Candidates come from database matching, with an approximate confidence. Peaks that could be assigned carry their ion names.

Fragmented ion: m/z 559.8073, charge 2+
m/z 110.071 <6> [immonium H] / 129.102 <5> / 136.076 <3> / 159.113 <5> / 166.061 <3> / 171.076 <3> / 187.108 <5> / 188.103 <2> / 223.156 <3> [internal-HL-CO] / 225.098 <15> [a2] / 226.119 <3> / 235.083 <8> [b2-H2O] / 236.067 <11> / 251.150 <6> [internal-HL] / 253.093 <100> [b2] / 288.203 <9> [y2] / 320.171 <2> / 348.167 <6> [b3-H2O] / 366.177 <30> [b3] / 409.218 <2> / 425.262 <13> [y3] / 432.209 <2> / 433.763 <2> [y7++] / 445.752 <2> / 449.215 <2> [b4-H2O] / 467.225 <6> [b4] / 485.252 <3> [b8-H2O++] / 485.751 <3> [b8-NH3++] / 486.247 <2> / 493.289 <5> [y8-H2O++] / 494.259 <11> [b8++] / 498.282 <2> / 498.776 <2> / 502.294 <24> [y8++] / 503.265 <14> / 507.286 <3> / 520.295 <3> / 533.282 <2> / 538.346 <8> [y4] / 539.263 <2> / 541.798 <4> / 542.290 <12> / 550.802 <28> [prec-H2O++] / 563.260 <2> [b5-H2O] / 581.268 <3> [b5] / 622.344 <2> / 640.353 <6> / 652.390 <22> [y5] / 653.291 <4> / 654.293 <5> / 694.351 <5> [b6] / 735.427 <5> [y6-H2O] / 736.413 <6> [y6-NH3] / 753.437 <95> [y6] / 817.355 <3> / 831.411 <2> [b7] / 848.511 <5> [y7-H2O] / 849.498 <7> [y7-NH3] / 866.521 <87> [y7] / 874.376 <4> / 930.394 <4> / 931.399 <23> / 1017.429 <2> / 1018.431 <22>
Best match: DHLTNLHRL
Est. probability: 99%
Modified residues: none
Error: +0.7 ppm
Matched intensity: 76%
Protein match: Ferritin light chain (FTL, P02792)
Precursor neutral mass: 1117.600 Da

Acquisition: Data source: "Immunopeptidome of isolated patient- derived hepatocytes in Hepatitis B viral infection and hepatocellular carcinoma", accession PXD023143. The sample analysed here came from Homo sapiens. Experimental condition: extract: HLA-I bound peptides (immunoprecipitation). No protease digestion was performed before the peptides were measured. Instrument: Orbitrap Fusion Lumos (fragmentation by HCD).